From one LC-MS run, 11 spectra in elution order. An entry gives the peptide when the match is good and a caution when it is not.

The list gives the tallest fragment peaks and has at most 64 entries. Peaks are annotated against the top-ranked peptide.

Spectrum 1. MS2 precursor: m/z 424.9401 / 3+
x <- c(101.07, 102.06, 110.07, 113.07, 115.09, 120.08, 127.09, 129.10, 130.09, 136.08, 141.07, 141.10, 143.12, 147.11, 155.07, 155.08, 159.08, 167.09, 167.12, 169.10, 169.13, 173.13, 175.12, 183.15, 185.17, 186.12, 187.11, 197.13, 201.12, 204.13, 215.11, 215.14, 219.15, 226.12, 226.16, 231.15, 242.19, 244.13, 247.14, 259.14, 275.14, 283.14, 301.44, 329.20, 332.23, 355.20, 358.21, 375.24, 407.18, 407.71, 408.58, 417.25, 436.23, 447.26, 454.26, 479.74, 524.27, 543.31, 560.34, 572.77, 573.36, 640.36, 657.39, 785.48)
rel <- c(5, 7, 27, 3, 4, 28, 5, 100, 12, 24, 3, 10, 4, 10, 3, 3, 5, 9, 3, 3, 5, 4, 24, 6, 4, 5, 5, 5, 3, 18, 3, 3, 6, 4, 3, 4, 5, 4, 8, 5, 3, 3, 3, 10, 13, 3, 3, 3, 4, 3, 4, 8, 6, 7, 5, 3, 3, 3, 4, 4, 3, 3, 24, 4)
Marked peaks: 204.13 = y1 +K[+57.0215], 332.23 = y2 +K, 447.26 = y3 +D, 560.34 = y4 +I, 657.39 = y5 +P, 329.20 = y5++, 785.48 = y6 +K, 375.24 = b3 +KFV, 186.12 = y1-H2O, 187.11 = y1-NH3, 543.31 = y4-NH3, 640.36 = y5-NH3, 259.14 = b2-NH3, 358.21 = b3-NH3, 454.26 = internal KPID, 120.08 = F immonium
Candidates, best first:
- KFVIKPIDKK[+57.0215] | 50%
- KFVIKPIDK[+57.0215]K | 25%
- another sequence or form | 25%
Too few site-determining ions to place the modification firmly.

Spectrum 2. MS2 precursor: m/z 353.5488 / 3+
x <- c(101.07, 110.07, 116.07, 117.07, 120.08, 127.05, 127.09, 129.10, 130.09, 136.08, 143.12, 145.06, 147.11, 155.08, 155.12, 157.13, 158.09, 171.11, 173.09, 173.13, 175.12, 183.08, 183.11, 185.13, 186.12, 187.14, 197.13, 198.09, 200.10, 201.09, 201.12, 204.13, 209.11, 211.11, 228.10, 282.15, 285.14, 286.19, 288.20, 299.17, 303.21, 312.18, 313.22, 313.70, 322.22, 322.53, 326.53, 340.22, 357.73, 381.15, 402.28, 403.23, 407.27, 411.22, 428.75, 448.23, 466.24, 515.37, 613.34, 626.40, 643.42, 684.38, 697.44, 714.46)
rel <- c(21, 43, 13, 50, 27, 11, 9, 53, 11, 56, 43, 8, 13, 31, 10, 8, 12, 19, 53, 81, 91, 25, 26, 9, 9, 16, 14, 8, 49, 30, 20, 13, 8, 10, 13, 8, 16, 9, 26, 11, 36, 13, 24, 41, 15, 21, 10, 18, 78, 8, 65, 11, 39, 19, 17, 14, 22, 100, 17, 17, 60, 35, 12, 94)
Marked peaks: 175.12 = y1 +R, 303.21 = y2 +K, 402.28 = y3 +V, 515.37 = y4 +L, 643.42 = y5 +Q, 322.22 = y5++, 714.46 = y6 +A, 357.73 = y6++, 407.27 = y7++ +V, 145.06 = b1 +[+57.0215]-S, 158.09 = y1-NH3, 286.19 = y2-NH3, 626.40 = y5-NH3, 313.70 = y5-NH3++, 228.10 = b2-H2O, 117.07 = a1, 143.12 = internal VA-CO, 171.11 = internal VA, 173.13 = internal TV-CO, 183.11 = internal TV-H2O, 200.10 = internal AQ, 201.12 = internal TV, 299.17 = internal VAQ, 101.07 = Q immonium
Candidates, best first:
- [+57.0215]-STVAQLVKR | 90%
PTMs: carbamidomethylation on the N-terminus
Calculated mass: 1057.6244 Da

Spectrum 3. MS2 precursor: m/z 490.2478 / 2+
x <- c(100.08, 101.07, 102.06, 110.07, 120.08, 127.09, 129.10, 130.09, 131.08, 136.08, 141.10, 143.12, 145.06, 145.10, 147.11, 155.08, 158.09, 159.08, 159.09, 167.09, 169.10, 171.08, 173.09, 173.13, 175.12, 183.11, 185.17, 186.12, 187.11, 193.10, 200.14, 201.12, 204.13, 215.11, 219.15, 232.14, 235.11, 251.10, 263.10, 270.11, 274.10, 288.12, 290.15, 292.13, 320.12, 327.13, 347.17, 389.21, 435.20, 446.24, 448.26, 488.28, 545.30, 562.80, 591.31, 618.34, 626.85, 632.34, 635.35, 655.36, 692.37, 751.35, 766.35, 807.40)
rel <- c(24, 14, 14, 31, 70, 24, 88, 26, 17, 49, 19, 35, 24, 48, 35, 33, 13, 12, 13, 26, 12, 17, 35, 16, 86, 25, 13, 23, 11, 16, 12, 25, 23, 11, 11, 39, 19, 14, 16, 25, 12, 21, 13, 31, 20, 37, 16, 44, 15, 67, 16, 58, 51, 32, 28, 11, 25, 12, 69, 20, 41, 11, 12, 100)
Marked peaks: 175.12 = y1 +R, 347.17 = y2 +D[+57.0215], 446.24 = y3 +V, 545.30 = y4 +V, 692.37 = y5 +F, 807.40 = y6 +D, 173.09 = b2 +AT, 288.12 = b3 +D, 158.09 = y1-NH3, 155.08 = b2-H2O, 270.11 = b3-H2O, 145.10 = a2, 120.08 = F immonium
Candidates, best first:
- ATDFVVD[+57.0215]R | 60%
- ATD[+57.0215]FVVDR | 5%
- another sequence or form | 35%
Too few site-determining ions to place the modification firmly.

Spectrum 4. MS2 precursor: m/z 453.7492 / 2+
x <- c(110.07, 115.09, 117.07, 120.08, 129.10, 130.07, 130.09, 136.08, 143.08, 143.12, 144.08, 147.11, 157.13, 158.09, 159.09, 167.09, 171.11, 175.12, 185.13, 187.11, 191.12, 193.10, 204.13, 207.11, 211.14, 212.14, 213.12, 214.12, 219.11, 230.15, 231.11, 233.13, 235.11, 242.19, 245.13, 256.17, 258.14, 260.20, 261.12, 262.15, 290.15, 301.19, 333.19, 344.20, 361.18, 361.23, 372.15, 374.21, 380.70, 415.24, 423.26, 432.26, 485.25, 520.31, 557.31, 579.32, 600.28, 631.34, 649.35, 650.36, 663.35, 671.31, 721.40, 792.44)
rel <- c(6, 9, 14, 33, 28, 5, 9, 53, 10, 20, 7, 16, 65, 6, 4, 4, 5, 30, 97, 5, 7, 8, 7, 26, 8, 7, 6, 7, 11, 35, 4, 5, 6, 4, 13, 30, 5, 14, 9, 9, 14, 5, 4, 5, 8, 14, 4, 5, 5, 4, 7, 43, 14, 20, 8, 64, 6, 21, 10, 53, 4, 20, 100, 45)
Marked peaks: 147.11 = y1 +K, 260.20 = y2 +L, 423.26 = y3 +Y, 520.31 = y4 +P, 649.35 = y5 +E, 258.14 = b2 +[+57.0215]-SI, 129.10 = y1-H2O, 130.09 = y1-NH3, 242.19 = y2-H2O, 631.34 = y5-H2O, 117.07 = a1, 230.15 = a2, 136.08 = Y immonium
Candidates, best first:
- [+57.0215]-SIEPYLK | 70%
- another sequence or form | 30%

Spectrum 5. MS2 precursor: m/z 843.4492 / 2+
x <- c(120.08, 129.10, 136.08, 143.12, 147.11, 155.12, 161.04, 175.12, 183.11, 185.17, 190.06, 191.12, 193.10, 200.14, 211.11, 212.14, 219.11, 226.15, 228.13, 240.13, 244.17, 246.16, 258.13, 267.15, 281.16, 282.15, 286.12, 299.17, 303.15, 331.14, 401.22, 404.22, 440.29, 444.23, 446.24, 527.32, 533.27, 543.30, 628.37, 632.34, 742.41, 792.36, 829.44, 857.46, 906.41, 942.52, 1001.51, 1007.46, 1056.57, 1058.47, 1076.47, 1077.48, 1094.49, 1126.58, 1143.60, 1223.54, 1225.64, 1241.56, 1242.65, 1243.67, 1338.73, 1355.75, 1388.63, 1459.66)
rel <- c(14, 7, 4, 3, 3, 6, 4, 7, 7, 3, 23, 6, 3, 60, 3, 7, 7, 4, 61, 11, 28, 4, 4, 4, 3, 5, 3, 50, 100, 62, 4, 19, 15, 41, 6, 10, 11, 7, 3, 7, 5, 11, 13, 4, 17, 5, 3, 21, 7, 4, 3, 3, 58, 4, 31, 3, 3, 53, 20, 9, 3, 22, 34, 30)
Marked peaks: 147.11 = y1 +K, 244.17 = y2 +P, 440.29 = y4 +PV, 527.32 = y5 +S, 628.37 = y6 +T, 742.41 = y7 +N, 829.44 = y8 +S, 942.52 = y9 +L, 1056.57 = y10 +N, 1143.60 = y11 +S, 1355.75 = y13 +LV, 331.14 = b2 +[+57.0215]-C[+57.0215]I, 444.23 = b3 +L, 543.30 = b4 +V, 857.46 = b7 +SNL, 129.10 = y1-H2O, 226.15 = y2-H2O, 1126.58 = y11-NH3, 1225.64 = y12-NH3, 1338.73 = y13-NH3, 190.06 = a1, 303.15 = a2, 200.14 = internal NL-CO, 228.13 = internal NL
Candidates, best first:
- [+57.0215]-C[+57.0215]ILVSNLSNTSPVPK | 55%
- another sequence or form | 45%

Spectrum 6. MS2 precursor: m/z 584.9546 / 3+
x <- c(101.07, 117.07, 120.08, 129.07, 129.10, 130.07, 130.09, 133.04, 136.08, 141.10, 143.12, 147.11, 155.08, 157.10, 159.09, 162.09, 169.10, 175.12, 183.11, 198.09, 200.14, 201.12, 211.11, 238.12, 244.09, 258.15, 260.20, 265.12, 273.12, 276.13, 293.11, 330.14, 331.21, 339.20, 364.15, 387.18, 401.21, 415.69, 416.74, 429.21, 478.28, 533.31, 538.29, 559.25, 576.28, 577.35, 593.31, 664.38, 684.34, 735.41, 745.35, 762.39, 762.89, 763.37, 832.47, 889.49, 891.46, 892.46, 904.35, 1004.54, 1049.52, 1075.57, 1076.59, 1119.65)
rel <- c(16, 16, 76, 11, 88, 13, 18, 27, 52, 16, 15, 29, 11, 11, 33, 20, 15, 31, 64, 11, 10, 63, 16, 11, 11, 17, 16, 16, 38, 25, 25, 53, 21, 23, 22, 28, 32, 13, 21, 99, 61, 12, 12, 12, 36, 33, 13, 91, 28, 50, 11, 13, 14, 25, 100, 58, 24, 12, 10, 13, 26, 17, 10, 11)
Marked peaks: 175.12 = y1 +R, 331.21 = y3 +GV, 478.28 = y4 +F, 577.35 = y5 +V, 664.38 = y6 +S, 735.41 = y7 +A, 832.47 = y8 +P, 416.74 = y8++, 889.49 = y9 +G, 1049.52 = y10 +C[+57.0215], 273.12 = b2 +[+57.0215]-SQ, 330.14 = b3 +G, 429.21 = b4 +V, 576.28 = b5 +F, 559.25 = b5-NH3, 117.07 = a1, 401.21 = a4, 129.10 = internal GV-CO, 141.10 = internal PA-CO, 155.08 = internal GP, 157.10 = internal GV, 169.10 = internal PA, 258.15 = internal ASV, 276.13 = internal FQ, 101.07 = Q immonium, 120.08 = F immonium, 133.04 = C(cam) immonium
Candidates, best first:
- [+57.0215]-SQGVFQC[+57.0215]GPASVFGVR | 75%
- another sequence or form | 25%

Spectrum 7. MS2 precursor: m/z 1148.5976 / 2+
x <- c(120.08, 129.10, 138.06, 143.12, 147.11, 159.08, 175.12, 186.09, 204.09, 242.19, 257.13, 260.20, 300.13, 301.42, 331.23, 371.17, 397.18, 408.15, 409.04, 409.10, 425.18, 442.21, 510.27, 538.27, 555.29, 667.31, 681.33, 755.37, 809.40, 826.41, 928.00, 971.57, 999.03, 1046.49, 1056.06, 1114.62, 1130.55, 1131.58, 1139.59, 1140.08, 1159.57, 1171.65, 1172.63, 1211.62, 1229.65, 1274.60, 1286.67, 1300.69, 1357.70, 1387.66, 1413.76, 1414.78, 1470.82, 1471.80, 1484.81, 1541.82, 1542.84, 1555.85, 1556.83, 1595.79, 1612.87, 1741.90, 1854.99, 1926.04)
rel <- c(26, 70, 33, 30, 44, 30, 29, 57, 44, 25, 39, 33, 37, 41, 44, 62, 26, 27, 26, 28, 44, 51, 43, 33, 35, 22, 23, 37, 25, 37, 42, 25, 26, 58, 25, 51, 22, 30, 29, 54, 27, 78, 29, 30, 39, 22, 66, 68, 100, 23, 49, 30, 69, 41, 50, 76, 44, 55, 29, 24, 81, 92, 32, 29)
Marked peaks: 147.11 = y1 +K, 260.20 = y2 +I, 331.23 = y3 +A, 971.57 = y8, 1171.65 = y10 +AE, 1286.67 = y11 +D, 1357.70 = y12 +A, 1470.82 = y13 +I, 1541.82 = y14 +A, 1612.87 = y15 +A, 1741.90 = y16 +E, 1854.99 = y17 +L, 928.00 = y17++, 1926.04 = y18 +A, 999.03 = y19++ +A, 1056.06 = y20++ +N, 186.09 = b2 +GQ, 300.13 = b3 +N, 371.17 = b4 +A, 442.21 = b5 +A, 555.29 = b6 +L, 755.37 = b8 +EA, 826.41 = b9 +A, 129.10 = y1-H2O, 242.19 = y2-H2O, 425.18 = b5-NH3, 538.27 = b6-NH3, 667.31 = b7-NH3, 1139.59 = precursor-H2O++, 1140.08 = precursor-NH3++, 257.13 = internal NAA
Candidates, best first:
- GQNAALEAAIADAEQRGE[+57.0215]LAIK | 60%
- another sequence or form | 40%

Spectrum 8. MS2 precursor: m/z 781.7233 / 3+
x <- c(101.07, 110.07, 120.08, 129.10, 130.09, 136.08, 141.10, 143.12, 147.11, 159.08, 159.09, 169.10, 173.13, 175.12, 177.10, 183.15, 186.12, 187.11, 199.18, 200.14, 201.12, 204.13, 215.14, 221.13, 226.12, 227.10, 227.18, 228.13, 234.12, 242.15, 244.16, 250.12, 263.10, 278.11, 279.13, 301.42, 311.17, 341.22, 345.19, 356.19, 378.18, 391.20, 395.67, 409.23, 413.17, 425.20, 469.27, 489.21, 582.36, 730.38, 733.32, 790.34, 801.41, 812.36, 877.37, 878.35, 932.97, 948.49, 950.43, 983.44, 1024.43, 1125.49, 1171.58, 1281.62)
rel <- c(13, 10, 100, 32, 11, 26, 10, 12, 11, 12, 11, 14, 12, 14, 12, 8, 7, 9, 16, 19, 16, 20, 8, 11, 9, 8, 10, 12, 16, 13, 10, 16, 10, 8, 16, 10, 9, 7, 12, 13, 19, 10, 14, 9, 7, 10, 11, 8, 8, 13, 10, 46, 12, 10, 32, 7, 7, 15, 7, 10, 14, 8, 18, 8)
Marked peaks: 147.11 = y1 +K, 204.13 = y2 +G, 730.38 = y7, 801.41 = y8 +A, 948.49 = y9 +F, 983.44 = b8, 129.10 = y1-H2O, 130.09 = y1-NH3, 186.12 = y2-H2O, 187.11 = y2-NH3, 120.08 = F immonium, 136.08 = Y immonium
Candidates, best first:
- YRDFGC[+57.0215]ALLAN[+0.9840]LFASEGRPGK | 70%
- YRDFGC[+57.0215]ALLANLFASEGRPGK via the M+1 peak | 20%
The extra dalton could be deamidation or an isotope peak.

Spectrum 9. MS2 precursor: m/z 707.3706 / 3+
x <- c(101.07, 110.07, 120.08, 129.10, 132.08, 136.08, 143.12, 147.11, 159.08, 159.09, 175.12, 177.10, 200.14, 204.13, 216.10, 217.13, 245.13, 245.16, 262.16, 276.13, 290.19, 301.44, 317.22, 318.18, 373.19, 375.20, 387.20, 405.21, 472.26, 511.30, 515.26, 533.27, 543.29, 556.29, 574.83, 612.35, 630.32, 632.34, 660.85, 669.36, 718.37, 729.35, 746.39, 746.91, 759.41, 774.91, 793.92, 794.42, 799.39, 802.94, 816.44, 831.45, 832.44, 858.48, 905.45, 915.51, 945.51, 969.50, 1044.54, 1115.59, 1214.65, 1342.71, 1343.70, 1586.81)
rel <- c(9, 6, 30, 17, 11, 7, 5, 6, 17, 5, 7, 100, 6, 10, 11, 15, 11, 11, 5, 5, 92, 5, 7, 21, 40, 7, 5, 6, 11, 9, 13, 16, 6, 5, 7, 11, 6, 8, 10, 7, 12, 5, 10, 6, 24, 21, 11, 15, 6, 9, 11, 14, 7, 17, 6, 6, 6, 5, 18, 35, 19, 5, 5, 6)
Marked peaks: 175.12 = y1 +R, 574.83 = y10++, 660.85 = y11++ +D[+57.0215], 718.37 = y12++ +D, 774.91 = y13++ +L, 831.45 = y14++ +L, 945.51 = y16++ +DL, 832.44 = y7-NH3, 120.08 = F immonium
Candidates, best first:
- ETDLLLDD[+57.0215]SLVSLFGNRR | 35%
- another sequence or form | 65%

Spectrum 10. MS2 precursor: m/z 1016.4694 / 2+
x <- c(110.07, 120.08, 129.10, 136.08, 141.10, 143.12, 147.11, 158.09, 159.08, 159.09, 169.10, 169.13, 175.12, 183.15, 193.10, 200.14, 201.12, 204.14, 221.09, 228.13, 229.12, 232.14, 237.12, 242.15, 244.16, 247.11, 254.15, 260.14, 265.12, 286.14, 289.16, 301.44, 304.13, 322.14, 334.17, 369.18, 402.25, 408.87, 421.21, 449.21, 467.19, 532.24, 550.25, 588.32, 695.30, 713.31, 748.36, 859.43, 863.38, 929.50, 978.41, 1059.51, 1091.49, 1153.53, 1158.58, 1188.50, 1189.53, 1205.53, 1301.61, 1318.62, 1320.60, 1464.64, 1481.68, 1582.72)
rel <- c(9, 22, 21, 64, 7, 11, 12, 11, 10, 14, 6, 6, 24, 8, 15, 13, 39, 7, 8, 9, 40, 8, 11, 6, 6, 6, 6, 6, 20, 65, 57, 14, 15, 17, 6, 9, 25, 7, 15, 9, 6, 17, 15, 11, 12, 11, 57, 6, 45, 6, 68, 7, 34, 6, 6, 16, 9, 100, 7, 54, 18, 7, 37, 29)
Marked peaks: 175.12 = y1 +R, 232.14 = y2 +G, 289.16 = y3 +G, 402.25 = y4 +I, 588.32 = y5 +W, 748.36 = y6 +C[+57.0215], 863.38 = y7 +D, 978.41 = y8 +D, 1091.49 = y9 +I, 1205.53 = y10 +N, 1318.62 = y11 +L, 1481.68 = y12 +Y, 1582.72 = y13 +T, 229.12 = b2 +DL, 286.14 = b3 +G, 449.21 = b4 +Y, 550.25 = b5 +T, 713.31 = b6 +Y, 158.09 = y1-NH3, 1188.50 = y10-NH3, 532.24 = b5-H2O, 695.30 = b6-H2O, 201.12 = a2, 421.21 = a4, 193.10 = internal GY-CO, 200.14 = internal LN-CO, 221.09 = internal GY, 228.13 = internal LN, 237.12 = internal YT-CO, 247.11 = internal YT-H2O, 265.12 = internal YT, 304.13 = internal GYT-H2O, 322.14 = internal GYT, 334.17 = internal LGY, 136.08 = Y immonium, 159.09 = W immonium
Candidates, best first:
- DLGYTYLNIDDC[+57.0215]WIGGR via the M+1 peak | 99%
PTMs: carbamidomethylation on C12
Calculated mass: 2029.9204 Da
From protein: Alpha-galactosidase (NAGA, A0A3Q2HXM5)

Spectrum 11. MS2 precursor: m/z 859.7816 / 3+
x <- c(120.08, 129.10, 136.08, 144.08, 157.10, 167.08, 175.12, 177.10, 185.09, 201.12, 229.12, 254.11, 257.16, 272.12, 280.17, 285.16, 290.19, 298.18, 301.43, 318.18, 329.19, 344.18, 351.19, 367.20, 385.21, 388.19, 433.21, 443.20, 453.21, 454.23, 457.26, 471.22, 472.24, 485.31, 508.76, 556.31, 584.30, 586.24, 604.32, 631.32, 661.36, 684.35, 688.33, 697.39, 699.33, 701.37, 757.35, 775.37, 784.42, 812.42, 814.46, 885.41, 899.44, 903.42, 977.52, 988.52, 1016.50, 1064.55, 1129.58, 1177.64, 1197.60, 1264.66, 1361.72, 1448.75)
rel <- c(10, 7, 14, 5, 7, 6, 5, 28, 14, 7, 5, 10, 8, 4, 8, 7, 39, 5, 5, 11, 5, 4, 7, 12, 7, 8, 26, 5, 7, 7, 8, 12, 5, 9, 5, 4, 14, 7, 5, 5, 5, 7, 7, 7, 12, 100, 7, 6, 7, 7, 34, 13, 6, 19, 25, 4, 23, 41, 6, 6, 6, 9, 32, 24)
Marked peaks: 175.12 = y1 +R, 329.19 = y3 +GP, 457.26 = y5 +GA, 604.32 = y6 +F, 701.37 = y7 +P, 351.19 = y7++, 814.46 = y8 +L, 977.52 = y9 +Y, 1064.55 = y10 +S, 1177.64 = y11 +L, 1264.66 = y12 +S, 1361.72 = y13 +P, 1448.75 = y14 +S, 318.18 = b2 +[+57.0215]-FL, 433.21 = b3 +D, 631.32 = b5 +PT, 688.33 = b6 +G, 775.37 = b7 +S, 903.42 = b8 +Q, 1016.50 = b9 +L, 1129.58 = b10 +I, 684.35 = y7-NH3, 757.35 = b7-H2O, 885.41 = b8-H2O, 177.10 = a1, 290.19 = a2, 157.10 = internal SP-CO, 167.08 = internal SP-H2O, 185.09 = internal SP, 201.12 = internal IS, 229.12 = internal LD, 254.11 = internal SPS-H2O, 272.12 = internal SPS, 280.17 = internal ISP-H2O, 298.18 = internal ISP, 385.21 = internal ISPS, 471.22 = internal PTGSQ, 584.30 = internal PTGSQL, 661.36 = internal PSLSYL, 120.08 = F immonium, 136.08 = Y immonium
Candidates, best first:
- [+57.0215]-FLDPTGSQLISPSLSYLPFGAGPR | 60%
- FLD[+57.0215]PTGSQLISPSLSYLPFGAGPR | 5%
- another sequence or form | 35%
Too few site-determining ions to place the modification firmly.

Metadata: Taxon: Equus caballus. The study examines how the proteome and transcriptome of the equine embryo change during maternal recognition of pregnancy. Embryos were collected by uterine flushing from mares on days 10 to 13 after ovulation, and proteins were compared mainly between small (≤5 mm) and large (≥7 mm) embryos. Recorded for this sample: material: embryo (conceptus). Enzyme used for proteolysis: trypsin. Acquisition: HCD on Q Exactive HF.